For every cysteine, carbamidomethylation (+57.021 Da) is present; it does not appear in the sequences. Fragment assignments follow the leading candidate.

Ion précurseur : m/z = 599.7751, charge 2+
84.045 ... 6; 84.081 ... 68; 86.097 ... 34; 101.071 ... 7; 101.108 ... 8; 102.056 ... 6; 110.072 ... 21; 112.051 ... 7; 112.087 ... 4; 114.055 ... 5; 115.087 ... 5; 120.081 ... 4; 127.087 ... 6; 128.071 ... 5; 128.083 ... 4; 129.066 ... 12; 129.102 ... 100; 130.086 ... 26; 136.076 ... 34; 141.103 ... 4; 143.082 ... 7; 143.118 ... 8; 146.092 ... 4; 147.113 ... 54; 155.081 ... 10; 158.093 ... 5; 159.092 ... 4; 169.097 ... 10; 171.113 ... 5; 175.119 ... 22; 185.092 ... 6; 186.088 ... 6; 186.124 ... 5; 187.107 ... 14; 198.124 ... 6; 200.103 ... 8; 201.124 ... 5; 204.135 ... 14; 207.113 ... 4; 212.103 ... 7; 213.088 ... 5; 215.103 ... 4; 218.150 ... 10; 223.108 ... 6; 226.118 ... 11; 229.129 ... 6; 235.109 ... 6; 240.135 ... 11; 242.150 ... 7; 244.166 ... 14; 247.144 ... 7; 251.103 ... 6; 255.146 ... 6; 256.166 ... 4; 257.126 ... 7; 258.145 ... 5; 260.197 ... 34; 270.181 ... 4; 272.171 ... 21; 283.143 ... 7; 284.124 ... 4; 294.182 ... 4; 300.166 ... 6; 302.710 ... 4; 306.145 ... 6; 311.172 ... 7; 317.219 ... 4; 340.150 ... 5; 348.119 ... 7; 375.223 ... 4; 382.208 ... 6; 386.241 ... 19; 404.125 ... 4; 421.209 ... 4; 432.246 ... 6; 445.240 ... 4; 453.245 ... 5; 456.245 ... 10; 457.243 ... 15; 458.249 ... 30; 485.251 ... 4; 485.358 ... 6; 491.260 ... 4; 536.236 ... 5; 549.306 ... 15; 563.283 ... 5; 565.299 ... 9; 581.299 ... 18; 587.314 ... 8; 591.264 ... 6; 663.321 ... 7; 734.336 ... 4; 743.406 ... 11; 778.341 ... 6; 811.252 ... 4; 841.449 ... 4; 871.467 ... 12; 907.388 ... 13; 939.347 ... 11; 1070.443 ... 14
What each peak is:
147.113 y(1) +K
260.197 y(2) +L
375.223 y(3) +D
432.246 y(4) +G
663.321 y(6) +CA
778.341 y(7) +D
907.388 y(8) +E
1070.443 y(9) +Y
421.209 b(3) +KYE
536.236 b(4) +D
939.347 b(8)
129.102 y(1)-18
130.086 y(1)-17
101.108 a(1)
591.264 prec-17^2+
404.125 internal-DCAG
84.045 E-18 immonium
84.081 K-17 immonium
86.097 L/I immonium
102.056 E immonium
136.076 Y immonium
Matches:
1. KYEDCAGDLK [99%]
Mods: only the fixed ones
Theoretical neutral mass: 1197.5336 Da
Matched intensity: 42%
Cleavages seen: 8 of 9
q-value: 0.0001
Protein match: Domain of unknown function DX domain-containing protein (CELE_T10E9.4, O01600)
Protein positions: 360-369
Organism: Caenorhabditis elegans
Observed mass: 1197.536 Da
Further peaks fit a co-eluting peptide: GAAGAGAGVAANSPK/2 at m/z 599.81, with b(2) 129.066, b(3) 200.103, y(2) 244.166, b(4) 257.126, y(4) 445.240, y(6) 587.314, y(8) 743.406, y(10) 871.467

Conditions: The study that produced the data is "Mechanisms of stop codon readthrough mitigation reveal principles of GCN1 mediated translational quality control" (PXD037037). The study covers Caenorhabditis elegans and Homo sapiens. The peptides result from digestion with trypsin. The instrument in this experiment was Q Exactive HF; ions were fragmented by HCD.